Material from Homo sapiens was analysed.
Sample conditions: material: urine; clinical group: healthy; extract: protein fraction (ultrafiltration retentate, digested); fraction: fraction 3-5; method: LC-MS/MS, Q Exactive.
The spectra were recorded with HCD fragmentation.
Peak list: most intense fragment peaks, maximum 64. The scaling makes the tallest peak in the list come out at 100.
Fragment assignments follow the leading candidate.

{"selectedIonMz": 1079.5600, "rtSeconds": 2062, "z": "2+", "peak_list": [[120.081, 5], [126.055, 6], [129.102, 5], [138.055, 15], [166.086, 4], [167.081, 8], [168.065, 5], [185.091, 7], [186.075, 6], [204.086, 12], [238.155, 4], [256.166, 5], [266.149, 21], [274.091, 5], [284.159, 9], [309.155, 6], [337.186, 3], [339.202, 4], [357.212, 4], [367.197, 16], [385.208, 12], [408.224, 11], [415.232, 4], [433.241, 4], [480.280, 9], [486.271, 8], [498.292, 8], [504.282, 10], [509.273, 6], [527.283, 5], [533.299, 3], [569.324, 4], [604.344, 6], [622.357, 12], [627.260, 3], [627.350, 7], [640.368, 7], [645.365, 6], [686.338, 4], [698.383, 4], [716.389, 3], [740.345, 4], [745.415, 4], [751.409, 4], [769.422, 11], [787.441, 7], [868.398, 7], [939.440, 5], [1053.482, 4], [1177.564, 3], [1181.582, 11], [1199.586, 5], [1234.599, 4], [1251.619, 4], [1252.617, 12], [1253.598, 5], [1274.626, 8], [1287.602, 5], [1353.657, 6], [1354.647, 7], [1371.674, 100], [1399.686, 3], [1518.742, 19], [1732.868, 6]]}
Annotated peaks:
y13 1371.674
internal PSV-H2O 266.149
y14 1518.742
b7-H2O 622.357
internal PSVT 385.208
b5-H2O 408.224
b8-H2O 769.422
y5 504.282
internal PSV 284.159
y5-H2O 486.271
internal PS-H2O 167.081
y12 1274.626
internal PSVTL 498.292
internal PS 185.091
b8 787.441
b7 640.368
y13-NH3 1354.647
y16 1732.868
b4-H2O 309.155
internal PSVTLF 645.365
b6-H2O 509.273
y13-H2O 1353.657
imm F 120.081
b6 527.283
y13²⁺ 686.338
y4 433.241
y4-H2O 415.232
y7 745.415
y11 1177.564
internal PPSSEE 627.260
Peptide: AAPSVTLFPPSSEELQANKAT, high
PTMs: none
Calculated monoisotopic mass: 2157.0954 Da
Backbone bonds with an ion: 9 of 20
Residues the ladder does not order: A1-V5, S11-E14, L15-Q16, N18-T21